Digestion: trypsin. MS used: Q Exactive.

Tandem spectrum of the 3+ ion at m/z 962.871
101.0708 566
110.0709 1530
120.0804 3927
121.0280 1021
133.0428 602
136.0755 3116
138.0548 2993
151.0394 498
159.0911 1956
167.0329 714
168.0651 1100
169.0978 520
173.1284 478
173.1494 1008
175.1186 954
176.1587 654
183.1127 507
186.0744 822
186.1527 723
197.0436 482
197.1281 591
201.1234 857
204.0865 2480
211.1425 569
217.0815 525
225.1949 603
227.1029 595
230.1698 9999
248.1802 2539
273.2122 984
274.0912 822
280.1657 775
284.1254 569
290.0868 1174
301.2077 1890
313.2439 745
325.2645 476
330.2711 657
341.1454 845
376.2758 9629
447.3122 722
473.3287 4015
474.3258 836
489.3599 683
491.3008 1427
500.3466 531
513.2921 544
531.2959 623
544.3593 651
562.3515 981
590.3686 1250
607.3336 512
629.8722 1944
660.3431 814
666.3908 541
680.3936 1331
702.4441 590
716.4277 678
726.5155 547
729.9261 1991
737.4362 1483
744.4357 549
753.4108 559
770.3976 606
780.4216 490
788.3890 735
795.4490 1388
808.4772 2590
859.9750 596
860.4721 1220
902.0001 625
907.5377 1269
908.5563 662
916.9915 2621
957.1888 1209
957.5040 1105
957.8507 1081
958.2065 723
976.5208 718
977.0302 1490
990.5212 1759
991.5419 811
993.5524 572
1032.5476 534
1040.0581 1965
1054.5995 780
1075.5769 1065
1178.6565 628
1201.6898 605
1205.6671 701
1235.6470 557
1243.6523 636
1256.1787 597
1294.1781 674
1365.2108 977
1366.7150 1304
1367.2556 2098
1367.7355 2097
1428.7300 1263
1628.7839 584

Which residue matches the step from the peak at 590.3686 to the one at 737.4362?
Observed 147.0676, residue mass 147.0684, matched to phenylalanine (F).

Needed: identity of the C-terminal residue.
Lysine (K)

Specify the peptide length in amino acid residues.
19 residues.

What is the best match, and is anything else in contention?
(tmt)-ATEEQLK(tmt)TVMENFVAFVDK(tmt) (prob. 99%)

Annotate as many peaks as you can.
376.2758	y1
491.3008	y2
590.3686	y3
737.4362	y4
808.4772	y5
907.5377	y6
1054.5995	y7
1428.7300	y10
993.5524	y13^2
1178.6565	y16^2
301.2077	b1
531.2959	b3
660.3431	b4
788.3890	b5
629.8722	b7^2
680.3936	b8^2
729.9261	b9^2
795.4490	b10^2
859.9750	b11^2
916.9915	b12^2
990.5212	b13^2
1040.0581	b14^2
1075.5769	b15^2
1256.1787	b18^2
513.2921	b3-H2O
770.3976	b5-H2O
273.2122	a1
957.1888	precursor-NH3^3
101.0708	Imm-Q
120.0804	Imm-F
230.1698	intact tag
860.4721	b11^2 M+1

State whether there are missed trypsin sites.
It contains 1, located after K7.

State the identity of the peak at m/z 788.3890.
For m/z 788.3890, the assignment is b5: the first 5 residues (ATEEQ), charge 1+.

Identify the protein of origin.
Albumin (ALB, P02769), residues 562 to 580.

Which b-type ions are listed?
b1, b3, b4, b5, b7, b8, b9, b10, b11, b12, b13, b14, b15 and b18.